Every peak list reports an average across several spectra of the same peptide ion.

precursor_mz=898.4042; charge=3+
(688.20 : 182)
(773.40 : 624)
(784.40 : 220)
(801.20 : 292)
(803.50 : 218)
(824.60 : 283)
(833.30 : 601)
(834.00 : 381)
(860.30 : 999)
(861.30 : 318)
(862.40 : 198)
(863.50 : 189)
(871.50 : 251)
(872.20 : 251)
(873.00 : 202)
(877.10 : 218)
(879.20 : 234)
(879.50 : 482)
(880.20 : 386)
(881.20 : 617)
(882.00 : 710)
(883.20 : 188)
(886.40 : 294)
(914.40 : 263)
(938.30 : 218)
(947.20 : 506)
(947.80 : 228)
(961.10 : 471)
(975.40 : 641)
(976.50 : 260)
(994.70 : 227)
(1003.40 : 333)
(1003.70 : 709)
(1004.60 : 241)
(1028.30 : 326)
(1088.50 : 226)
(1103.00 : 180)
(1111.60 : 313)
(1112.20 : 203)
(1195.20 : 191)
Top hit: NEDLSELLNGM[Oxidation]DEELDSPEELGTK (90%)
Mods: oxidation on M11
Molecular formula: C110H177N27O49S
Theoretical neutral mass: 2692.1909 Da
From protein: Ankyrin-3 (Ank3, O70511)
Species: Rattus norvegicus
Stretches of unproven order: N1-L4, S5-E6, G10-E14, P18-L21, G22-K24
Peak annotations:
688.20,b6
773.40,y7
801.20,b7
803.50,b14++
833.30,y15++
860.30,y8
861.30,y8 isotope
886.40,a8
914.40,b8
947.20,y17++
961.10,b17++
975.40,y9
976.50,y9 isotope
1003.70,y18++
1028.30,b9
1088.50,y10
1111.60,y20++
1195.20,b21++

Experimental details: Biological source: Rattus norvegicus. Fragmented by CID. Fragment masses are of low resolution, good to about 0.5 m/z.